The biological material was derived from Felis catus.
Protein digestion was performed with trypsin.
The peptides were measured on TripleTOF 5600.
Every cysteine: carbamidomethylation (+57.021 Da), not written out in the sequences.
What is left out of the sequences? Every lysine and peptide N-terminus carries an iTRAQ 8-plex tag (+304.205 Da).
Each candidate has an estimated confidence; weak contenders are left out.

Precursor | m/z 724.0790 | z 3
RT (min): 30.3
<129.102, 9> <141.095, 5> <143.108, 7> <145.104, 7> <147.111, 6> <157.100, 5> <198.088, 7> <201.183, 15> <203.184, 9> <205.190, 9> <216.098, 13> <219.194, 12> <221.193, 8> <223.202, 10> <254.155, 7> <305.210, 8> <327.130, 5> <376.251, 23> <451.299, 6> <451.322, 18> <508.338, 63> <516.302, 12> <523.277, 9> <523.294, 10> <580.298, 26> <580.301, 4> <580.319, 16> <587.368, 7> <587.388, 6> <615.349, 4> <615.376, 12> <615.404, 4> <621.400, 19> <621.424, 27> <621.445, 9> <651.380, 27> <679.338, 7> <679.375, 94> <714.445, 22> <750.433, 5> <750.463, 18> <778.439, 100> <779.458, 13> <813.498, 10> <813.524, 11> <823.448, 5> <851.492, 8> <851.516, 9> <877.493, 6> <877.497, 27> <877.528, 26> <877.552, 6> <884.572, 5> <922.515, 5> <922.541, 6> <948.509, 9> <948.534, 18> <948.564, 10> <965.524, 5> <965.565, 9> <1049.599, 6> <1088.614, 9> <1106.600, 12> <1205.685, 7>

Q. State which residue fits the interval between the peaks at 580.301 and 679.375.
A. Gap: 99.074 | Match: valine (V) | Residue mass: 99.068

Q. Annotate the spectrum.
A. b5 at 778.439 | b4 at 679.375 | y2 at 508.338 | y3 at 621.424 | b6 at 877.497 | a4 at 651.380 | b1 at 376.251 | b5-CH4SO at 714.445 | b7 at 948.534 | y1 at 451.322 | y4 at 750.463 | int(NT) at 216.098 | b4-CH4SO at 615.376 | b9 at 1106.600 | b9-H2O at 1088.614 | b2 at 523.277 | y6 at 965.565 | y5 at 851.516 | tag ion at 305.210 | int(NT-H2O) at 198.088 | b10 at 1205.685 | b8 at 1049.599 | b3 at 580.301

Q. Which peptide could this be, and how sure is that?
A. AM[+15.9949]GVVVATGVNTEIGK (99%)

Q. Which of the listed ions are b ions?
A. b1, b2, b3, b4, b5, b6, b7, b8, b9 and b10.

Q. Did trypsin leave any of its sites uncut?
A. No, none.

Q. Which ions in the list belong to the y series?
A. y1, y2, y3, y4, y5 and y6.

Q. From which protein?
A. Sarcoplasmic/endoplasmic reticulum calcium ATPase 2 (ATP2A2, Q00779), residues 219 to 234.